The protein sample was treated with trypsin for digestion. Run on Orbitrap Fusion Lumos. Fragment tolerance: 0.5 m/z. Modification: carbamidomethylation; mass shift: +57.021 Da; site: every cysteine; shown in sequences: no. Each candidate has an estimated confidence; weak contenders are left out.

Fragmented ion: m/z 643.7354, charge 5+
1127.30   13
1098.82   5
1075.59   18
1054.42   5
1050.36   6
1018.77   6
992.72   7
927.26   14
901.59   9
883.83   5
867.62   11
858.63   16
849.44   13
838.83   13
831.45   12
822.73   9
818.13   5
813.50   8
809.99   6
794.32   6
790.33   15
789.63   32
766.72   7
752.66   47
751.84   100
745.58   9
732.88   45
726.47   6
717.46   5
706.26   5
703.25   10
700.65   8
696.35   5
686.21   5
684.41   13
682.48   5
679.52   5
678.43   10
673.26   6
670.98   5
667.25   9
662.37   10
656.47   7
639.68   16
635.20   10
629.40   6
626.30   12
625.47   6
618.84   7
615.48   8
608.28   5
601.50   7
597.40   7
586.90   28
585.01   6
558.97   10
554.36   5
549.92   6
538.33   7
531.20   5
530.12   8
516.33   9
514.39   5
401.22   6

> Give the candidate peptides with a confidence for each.
LASEDVSFIGPDMHAIQAMGDKIESKLLAK (99%)

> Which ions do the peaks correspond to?
901.59 [y8], 858.63 [y16^2+], 927.26 [y17^2+], 992.72 [y18^2+], 662.37 [y18^3+], 700.65 [y19^3+], 1098.82 [y20^2+], 732.88 [y20^3+], 1127.30 [y21^2+], 751.84 [y21^3+], 789.63 [y22^3+], 838.83 [y23^3+], 867.62 [y24^3+], 401.22 [b4], 516.33 [b5], 615.48 [b6], 849.44 [b8], 558.97 [b11^2+], 554.36 [y5-H2O], 684.41 [b7-H2O], 831.45 [b8-H2O]